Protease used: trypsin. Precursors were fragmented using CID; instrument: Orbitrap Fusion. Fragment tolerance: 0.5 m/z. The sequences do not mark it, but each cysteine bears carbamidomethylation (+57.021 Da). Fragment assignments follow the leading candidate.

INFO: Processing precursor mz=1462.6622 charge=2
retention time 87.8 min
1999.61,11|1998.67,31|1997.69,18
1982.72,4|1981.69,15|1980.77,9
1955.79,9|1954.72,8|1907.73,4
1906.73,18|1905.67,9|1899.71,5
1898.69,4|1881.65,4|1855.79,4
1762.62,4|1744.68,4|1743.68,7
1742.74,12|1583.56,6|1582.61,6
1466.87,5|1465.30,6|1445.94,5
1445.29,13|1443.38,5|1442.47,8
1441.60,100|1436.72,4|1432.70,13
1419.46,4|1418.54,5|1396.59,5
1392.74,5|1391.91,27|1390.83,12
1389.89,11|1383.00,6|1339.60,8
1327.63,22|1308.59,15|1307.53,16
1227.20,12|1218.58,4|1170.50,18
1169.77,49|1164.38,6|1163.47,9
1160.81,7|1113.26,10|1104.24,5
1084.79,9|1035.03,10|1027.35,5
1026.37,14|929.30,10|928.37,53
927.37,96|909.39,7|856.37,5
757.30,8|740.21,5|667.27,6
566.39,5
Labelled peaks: 566.39: y6, 667.27: y7, 927.37: y9, 1026.37: y10, 1163.47: y11, 1307.53: y13, 1582.61: y15, 1742.74: y16, 1905.67: y17, 1035.03: y18 2+, 1084.79: y19 2+, 1113.26: y20 2+, 1169.77: y21 2+, 1227.20: y22 2+, 1391.91: y25 2+, 757.30: b7, 856.37: b8, 1898.69: b16, 1997.69: b17, 909.39: y9-H2O, 1418.54: y14-NH3, 740.21: b7-NH3, 1881.65: b16-NH3, 1980.77: b17-NH3, 928.37: y9 isotope, 1027.35: y10 isotope, 1308.59: y13 isotope, 1419.46: y14-NH3 isotope, 1583.56: y15 isotope, 1899.71: b16 isotope
Match: (carb)-VEAEDLGVYYCFQGSHVPYTFGGGTK
Match probability: 0.75
Observed mass: 2923.310 Da